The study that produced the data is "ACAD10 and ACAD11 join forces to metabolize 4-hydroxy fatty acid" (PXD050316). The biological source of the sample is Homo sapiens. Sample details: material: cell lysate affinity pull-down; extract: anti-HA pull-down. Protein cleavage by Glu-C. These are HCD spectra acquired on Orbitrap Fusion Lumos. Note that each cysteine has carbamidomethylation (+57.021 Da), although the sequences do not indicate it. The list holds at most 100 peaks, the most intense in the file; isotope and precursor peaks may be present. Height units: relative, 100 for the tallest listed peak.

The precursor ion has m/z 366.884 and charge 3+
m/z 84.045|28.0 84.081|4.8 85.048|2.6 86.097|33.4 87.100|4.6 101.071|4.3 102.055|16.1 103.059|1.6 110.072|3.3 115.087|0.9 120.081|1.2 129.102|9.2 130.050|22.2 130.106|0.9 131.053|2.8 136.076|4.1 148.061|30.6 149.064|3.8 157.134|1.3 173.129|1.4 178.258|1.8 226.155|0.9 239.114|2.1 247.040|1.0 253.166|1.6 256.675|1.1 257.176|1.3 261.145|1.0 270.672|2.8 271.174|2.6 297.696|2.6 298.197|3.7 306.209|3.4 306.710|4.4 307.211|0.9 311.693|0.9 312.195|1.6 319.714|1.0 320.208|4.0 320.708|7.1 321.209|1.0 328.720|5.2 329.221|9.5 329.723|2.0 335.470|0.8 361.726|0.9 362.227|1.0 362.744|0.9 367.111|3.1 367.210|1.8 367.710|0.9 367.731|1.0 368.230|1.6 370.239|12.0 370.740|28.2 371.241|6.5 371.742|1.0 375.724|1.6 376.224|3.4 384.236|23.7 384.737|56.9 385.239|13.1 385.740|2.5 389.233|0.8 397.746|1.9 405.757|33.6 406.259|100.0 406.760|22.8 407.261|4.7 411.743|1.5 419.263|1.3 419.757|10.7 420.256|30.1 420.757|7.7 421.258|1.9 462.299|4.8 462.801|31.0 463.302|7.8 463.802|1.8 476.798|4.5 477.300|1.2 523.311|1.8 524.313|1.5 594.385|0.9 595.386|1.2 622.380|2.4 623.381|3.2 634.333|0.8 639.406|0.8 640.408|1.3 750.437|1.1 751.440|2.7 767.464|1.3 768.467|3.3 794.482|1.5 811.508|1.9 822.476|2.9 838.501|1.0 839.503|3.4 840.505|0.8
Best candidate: LRRNVQALE
Estimated probability: 99%
Modified residues: none | Calculated monoisotopic mass: 1097.6305 Da | Organism: Homo sapiens | Measured neutral mass: 1097.630 Da | Stretches of unproven order: L1-N4
Marked peaks:
ion	m/z
imm. L/I	86.097
y1	148.061
imm. E-H2O	84.045
b6++	384.236
y1-H2O	130.050
imm. E	102.055
b7++	419.757
imm. L/I iso1	87.100
imm. Q	101.071
b5++	320.208
y1 iso1	149.064
y1-H2O iso1	131.053
b4++	270.672
imm. E-H2O iso1	85.048
b5-NH3	622.380
b4-NH3	523.311
b2-NH3	253.166
b6-NH3++	375.724
imm. E iso1	103.059
b6	767.464
b6-NH3	750.437
y2	261.145
b7	838.501
b5-NH3++	311.693
b5	639.406